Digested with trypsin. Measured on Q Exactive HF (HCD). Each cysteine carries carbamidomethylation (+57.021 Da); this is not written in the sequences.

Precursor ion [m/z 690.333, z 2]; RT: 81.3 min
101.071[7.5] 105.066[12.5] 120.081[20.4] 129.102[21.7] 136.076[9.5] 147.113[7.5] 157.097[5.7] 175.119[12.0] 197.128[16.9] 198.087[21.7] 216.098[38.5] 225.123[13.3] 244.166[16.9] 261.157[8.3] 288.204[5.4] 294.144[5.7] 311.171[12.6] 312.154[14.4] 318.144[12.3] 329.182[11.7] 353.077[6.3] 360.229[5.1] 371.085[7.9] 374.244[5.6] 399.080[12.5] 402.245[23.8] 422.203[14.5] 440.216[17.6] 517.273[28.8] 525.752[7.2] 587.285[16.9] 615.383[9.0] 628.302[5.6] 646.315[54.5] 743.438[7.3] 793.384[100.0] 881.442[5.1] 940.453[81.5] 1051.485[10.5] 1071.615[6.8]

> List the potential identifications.
(pyro)-QISQFFEDNLR
Estimated confidence: 99%

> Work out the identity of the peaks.
793.384	y6
940.453	y7
646.315	y5
216.098	int(SQ)
517.273	y4
402.245	y3
198.087	int(SQ-18)
120.081	Imm-F
440.216	b4
587.285	b5
197.128	a2
422.203	b4-18
312.154	b3
225.123	b2
311.171	int(ISQ-18)
175.119	y1
329.182	int(ISQ)
1051.485	y8-17
101.071	Imm-Q
525.752	y8-18^2+
294.144	b3-18
628.302	y5-18
288.204	y2

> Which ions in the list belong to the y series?
y1, y2, y3, y4, y5, y6 and y7.